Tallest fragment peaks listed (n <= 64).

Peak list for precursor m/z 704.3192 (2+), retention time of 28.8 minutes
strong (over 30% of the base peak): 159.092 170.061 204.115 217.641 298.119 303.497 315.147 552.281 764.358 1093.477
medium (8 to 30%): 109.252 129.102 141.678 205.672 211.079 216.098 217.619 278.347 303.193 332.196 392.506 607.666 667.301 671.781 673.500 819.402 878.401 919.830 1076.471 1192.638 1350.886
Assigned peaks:
- 129.102: y1-H2O
- 159.092: W immonium
- 216.098: internal QS
- 298.119: b2-NH3
- 315.147: b2
- 332.196: y3
- 552.281: y5
- 667.301: y6
- 764.358: y7
- 878.401: y8
- 1076.471: y10-NH3
- 1093.477: y10
Matches: {"WQSQNPN[Deamidated]GYANK": "firm, 98%"}
Modifications: deamidation on N7
Chemical formula: C61H86N18O21
Error: +1.7 ppm
Intensity explained: 53%
Backbone bonds with an ion: 6 of 11
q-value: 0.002
From protein: UDP-glucose 4-epimerase (Gale, Q9W0P5)
Position in protein: 339-350
Organism: Drosophila melanogaster

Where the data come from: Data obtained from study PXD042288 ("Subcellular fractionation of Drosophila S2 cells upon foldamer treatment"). Sample from Drosophila melanogaster. The proteins underwent trypsin digestion. Peptides were fragmented with HCD and the spectra were recorded on Q Exactive HF.